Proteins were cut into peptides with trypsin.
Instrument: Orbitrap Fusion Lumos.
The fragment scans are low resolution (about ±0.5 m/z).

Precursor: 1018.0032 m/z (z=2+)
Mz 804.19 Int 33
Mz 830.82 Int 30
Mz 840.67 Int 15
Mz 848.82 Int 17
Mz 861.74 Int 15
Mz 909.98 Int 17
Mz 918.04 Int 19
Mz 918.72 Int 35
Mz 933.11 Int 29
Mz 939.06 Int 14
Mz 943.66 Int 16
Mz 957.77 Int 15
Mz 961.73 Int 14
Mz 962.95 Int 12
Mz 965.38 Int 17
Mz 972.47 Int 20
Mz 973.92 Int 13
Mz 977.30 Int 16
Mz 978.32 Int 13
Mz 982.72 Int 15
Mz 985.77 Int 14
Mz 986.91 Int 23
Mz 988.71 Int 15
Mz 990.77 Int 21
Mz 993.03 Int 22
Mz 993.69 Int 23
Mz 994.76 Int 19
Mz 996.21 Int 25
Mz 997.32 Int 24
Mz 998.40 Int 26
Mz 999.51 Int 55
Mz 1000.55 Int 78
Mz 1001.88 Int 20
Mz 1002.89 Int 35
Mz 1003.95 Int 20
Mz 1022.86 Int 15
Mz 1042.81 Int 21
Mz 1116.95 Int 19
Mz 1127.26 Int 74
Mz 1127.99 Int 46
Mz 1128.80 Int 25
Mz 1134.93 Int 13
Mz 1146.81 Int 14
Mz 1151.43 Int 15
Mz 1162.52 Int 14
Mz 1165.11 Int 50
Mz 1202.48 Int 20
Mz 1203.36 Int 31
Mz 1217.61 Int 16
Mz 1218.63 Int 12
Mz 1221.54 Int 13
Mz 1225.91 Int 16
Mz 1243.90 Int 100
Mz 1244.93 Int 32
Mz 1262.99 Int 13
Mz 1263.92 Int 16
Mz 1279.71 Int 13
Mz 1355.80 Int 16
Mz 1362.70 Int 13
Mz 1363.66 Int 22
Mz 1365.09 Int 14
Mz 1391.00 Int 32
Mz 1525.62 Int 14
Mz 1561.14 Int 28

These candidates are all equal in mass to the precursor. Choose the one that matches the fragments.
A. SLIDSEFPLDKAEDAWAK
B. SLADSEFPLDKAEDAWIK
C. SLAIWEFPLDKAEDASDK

Answer: A

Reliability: almost certain
Fragment matches: 1243.90 y11, 1002.89 b9, 918.72 y8, 804.19 y14^2, 1244.93 y11 iso1, 1391.00 y12, 1561.14 b14, 1003.95 b9 iso1, 1225.91 y11-H2O, 861.74 a8 or y15^2, 1146.81 y10